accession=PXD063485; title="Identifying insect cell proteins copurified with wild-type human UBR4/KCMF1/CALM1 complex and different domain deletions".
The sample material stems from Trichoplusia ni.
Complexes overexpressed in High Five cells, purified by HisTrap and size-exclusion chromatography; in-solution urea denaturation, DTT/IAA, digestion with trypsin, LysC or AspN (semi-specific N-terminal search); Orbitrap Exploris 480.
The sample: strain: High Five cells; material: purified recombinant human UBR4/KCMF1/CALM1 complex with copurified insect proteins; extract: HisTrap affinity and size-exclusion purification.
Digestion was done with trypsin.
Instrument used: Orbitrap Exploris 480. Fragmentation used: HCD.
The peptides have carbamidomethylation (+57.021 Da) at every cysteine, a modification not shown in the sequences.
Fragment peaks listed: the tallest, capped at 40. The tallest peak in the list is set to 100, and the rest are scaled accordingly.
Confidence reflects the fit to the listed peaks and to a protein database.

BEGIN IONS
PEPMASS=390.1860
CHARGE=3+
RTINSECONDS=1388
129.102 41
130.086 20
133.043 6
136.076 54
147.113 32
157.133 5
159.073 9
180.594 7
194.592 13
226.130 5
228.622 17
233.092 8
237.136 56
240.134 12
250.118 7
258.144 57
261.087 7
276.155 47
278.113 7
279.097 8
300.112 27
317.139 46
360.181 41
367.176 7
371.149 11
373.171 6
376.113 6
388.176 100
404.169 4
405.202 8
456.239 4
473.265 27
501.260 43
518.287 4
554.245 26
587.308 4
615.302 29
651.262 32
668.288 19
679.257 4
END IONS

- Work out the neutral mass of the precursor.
  Neutral mass: 1167.536 Da; formula: (m/z − 1.00728) × 3.

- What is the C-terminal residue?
  K, lysine.

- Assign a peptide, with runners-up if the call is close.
  CRAINYDEK
Certainty: almost certain, 99%
Competing matches: none

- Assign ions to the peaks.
  388.176 [b3]; 258.144 [y2-18]; 136.076 [imm(Y)]; 276.155 [y2]; 317.139 [b2]; 501.260 [b4]; 360.181 [a3]; 129.102 [y1-18]; 651.262 [y5-17]; 147.113 [y1]; 615.302 [b5]; 300.112 [b2-17]; 473.265 [a4]; 554.245 [y4]; 130.086 [y1-17]; 668.288 [y5]; 194.592 [b3^2]; 371.149 [b3-17]; 159.073 [b2^2]; 279.097 [internal YD]; 250.118 [internal NY-28]; 278.113 [internal NY]; 133.043 [a1]; 373.171 [y3-18]; 587.308 [a5]